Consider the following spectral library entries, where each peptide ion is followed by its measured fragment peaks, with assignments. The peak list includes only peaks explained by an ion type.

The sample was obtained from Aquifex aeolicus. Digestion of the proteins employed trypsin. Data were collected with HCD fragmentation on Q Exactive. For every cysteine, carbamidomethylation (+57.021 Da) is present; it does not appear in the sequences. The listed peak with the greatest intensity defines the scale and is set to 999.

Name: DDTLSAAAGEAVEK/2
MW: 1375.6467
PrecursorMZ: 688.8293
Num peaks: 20
171.112 200 int. AV
187.070 122 int. GE
187.143 147 int. TL-CO
201.122 134 int. LS
215.139 248 int. TL
231.061 218 b2
258.144 186 y2-H2O
276.157 183 y2
304.116 140 a3
314.098 564 b3-H2O
332.109 470 b3
375.222 135 y3
445.195 136 b4
523.285 244 y11^2
632.331 307 y6
703.364 293 y7
774.398 530 y8
845.438 376 y9
932.468 999 y10
1045.547 194 y11
Reliability: 99%

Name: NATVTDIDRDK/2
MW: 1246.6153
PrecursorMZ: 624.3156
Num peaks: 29
158.093 331 a2
169.060 35 b2-NH3
173.128 120 int. TV-CO
183.112 28 int. TV-H2O
186.087 387 b2
201.123 76 int. TV
259.140 31 a3
269.124 416 b3-H2O
270.107 37 b3-NH3
287.134 195 b3
368.193 166 b4-H2O
418.241 138 y3
431.717 77 y7^2
481.251 34 y8^2
522.769 144 y9-H2O^2
531.776 172 y9^2
533.270 44 y4
558.293 39 y10-H2O^2
567.293 111 y10^2
615.311 59 precursor-H2O^2
615.807 97 precursor-NH3^2
646.351 249 y5
761.383 216 y6
844.424 117 y7-H2O
862.426 999 y7
943.493 50 y8-H2O
961.493 546 y8
1044.529 51 y9-H2O
1062.547 493 y9
Reliability: 99%

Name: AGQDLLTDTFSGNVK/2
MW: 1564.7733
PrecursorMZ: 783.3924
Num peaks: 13
257.124 179 b3
372.152 277 b4
417.248 128 y4
457.241 214 a5
485.237 223 b5
504.277 154 y5
598.322 168 b6
752.392 181 y7
867.419 250 y8
968.466 999 y9
1081.564 583 y10
1194.637 319 y11
1309.666 279 y12
Reliability: 99%

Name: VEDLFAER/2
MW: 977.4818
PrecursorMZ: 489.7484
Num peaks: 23
158.092 25 y1-NH3
173.092 47 int. AE-CO
175.119 214 y1
183.076 27 int. AE-H2O
201.088 26 int. AE
201.123 596 a2
219.112 22 int. FA
229.118 270 b2
245.077 48 int. ED
286.148 20 y2-H2O
287.134 31 y2-NH3
304.161 38 y2
344.145 203 b3
358.169 59 y3-NH3
375.198 166 y3
505.240 35 y4-NH3
522.267 372 y4
635.351 329 y5
732.368 16 y6-H2O
733.353 31 y6-NH3
750.377 999 y6
861.407 82 y7-H2O
879.420 448 y7
Reliability: 99%

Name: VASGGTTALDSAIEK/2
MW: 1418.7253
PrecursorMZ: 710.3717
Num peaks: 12
171.113 999 b2
258.144 333 b3
276.156 297 y2
544.292 197 y11-H2O^2
547.311 400 y5
662.340 481 y6
775.419 648 y7
846.459 841 y8
947.507 835 y9
1048.556 379 y10
1162.586 433 y12
1249.627 767 y13
Reliability: 99%

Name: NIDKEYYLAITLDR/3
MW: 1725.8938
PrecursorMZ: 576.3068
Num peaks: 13
175.119 432 y1
200.139 445 a2
228.134 170 b2
273.119 92 y2-NH3
290.147 68 y2
403.230 272 y3
504.277 999 y4
617.362 730 y5
688.397 746 y6
763.357 248 b6
801.483 231 y7
926.426 372 b7
1110.544 72 b9
Reliability: 99%